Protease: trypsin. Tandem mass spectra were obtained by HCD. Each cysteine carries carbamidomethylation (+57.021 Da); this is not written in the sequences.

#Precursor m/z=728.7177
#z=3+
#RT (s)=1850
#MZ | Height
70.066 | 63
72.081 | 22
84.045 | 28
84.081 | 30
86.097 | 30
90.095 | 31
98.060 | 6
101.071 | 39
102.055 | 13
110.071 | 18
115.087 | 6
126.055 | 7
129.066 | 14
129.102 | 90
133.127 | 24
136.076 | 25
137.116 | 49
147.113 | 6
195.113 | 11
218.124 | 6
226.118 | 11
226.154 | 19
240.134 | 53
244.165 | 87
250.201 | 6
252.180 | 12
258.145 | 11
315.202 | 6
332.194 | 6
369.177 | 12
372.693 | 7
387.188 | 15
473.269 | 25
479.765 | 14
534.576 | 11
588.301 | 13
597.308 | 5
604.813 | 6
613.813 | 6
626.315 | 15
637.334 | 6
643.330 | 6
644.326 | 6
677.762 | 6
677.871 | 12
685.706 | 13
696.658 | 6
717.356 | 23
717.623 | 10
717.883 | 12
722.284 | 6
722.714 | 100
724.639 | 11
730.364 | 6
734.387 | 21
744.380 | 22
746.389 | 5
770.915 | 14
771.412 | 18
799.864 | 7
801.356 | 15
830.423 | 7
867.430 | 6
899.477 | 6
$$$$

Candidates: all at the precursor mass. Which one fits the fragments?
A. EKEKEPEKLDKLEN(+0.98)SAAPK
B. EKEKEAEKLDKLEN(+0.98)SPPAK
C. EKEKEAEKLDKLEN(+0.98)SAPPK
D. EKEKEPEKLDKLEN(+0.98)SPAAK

A

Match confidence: confident
Explained peaks:
70.07: P immonium
84.05: E-H2O immonium
84.08: K-NH3 immonium
86.10: L/I immonium
102.06: a1
129.10: y1-H2O
147.11: y1
226.15: y2-H2O
240.13: b2-H2O
244.17: y2
258.15: b2
315.20: y3
369.18: b3-H2O
387.19: b3
473.27: y5
479.77: y9 2+
588.30: y6
604.81: b10-H2O 2+
613.81: b10 2+
626.32: b5-H2O
644.33: b5
677.87: b11 2+
685.71: y18 3+
722.71: prec-H2O 3+
770.92: y14 2+
771.41: y14 2+ M+1
830.42: y8
899.48: y16 2+